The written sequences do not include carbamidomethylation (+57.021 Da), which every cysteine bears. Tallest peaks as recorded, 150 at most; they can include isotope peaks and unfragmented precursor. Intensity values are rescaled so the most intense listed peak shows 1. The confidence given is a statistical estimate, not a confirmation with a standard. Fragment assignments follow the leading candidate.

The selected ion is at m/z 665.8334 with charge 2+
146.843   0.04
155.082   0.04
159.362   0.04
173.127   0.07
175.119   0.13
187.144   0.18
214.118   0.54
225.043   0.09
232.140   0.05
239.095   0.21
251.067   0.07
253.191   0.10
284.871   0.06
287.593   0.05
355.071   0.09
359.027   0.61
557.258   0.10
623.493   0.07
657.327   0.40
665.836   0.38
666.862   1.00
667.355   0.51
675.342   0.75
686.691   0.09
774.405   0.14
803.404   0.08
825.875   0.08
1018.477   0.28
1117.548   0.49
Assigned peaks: y1 +R = 175.119, y2 +G = 232.140, y8 = 774.405, y10 +ED = 1018.477, y11 +V = 1117.548, b2 +VN = 214.118, b5 +VED = 557.258, precursor(2+) = 665.836
Best hit: VNVEDAGGE[Methyl]TLGR
Probability: 35%
Precursor neutral mass: 1329.652 Da

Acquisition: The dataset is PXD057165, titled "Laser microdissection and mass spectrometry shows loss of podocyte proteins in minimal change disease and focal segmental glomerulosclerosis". The sample analysed here came from Homo sapiens. Experimental condition: material: kidney glomeruli (laser-microdissected, FFPE biopsy); clinical group: primary focal segmental glomerulosclerosis. Digested with trypsin. The measurements were made on Q Exactive.